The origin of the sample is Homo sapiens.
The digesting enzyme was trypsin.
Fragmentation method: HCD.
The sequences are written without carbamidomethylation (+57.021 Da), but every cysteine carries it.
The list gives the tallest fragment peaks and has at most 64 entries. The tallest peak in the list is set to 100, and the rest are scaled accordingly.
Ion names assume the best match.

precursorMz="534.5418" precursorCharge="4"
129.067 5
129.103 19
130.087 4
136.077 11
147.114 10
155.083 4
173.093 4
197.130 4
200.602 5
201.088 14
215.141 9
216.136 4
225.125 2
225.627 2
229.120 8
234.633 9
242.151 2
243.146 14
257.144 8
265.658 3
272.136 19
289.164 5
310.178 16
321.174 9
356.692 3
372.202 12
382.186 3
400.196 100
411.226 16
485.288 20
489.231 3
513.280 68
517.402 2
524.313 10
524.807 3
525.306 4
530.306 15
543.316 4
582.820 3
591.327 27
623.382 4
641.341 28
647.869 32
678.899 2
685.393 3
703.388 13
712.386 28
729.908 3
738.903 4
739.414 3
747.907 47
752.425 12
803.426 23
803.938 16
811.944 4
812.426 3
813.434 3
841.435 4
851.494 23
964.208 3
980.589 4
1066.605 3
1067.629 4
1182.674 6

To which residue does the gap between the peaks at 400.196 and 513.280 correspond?
With a residue mass of 113.084, leucine or isoleucine (L/I) matches the gap of 113.084.

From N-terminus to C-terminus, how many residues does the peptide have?
Residue count: 18.

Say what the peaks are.
147.114 = y1, 310.178 = y2, 411.226 = y3, 524.313 = y4, 623.382 = y5, 752.425 = y6, 851.494 = y7, 591.327 = y10²⁺, 647.869 = y11²⁺, 747.907 = y13²⁺, 811.944 = y14²⁺, 272.136 = b2, 400.196 = b3, 200.602 = b3²⁺, 513.280 = b4, 257.144 = b4²⁺, 641.341 = b5, 321.174 = b5²⁺, 712.386 = b6, 356.692 = b6²⁺, 129.103 = y1-H2O, 130.087 = y1-NH3, 524.807 = y9-H2O²⁺, 525.306 = y9-NH3²⁺, 582.820 = y10-NH3²⁺, 703.388 = y12-H2O²⁺, 738.903 = y13-H2O²⁺, 803.426 = y14-NH3²⁺, 382.186 = b3-H2O, 372.202 = a3, 485.288 = a4, 173.093 = int(AE-CO), 197.130 = int(LT-H2O), 201.088 = int(AE), 215.141 = int(LT), 216.136 = int(SK), 229.120 = int(LD), 242.151 = int(QI), 136.077 = Imm-Y

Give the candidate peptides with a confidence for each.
{"RDQIQAELDSKVEVLTYK": "near certain, 99%"}

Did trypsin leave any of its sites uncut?
2 missed: after R1 and K11.

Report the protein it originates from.
Sorting nexin-7 (SNX7, Q9UNH6), residues 288 to 305.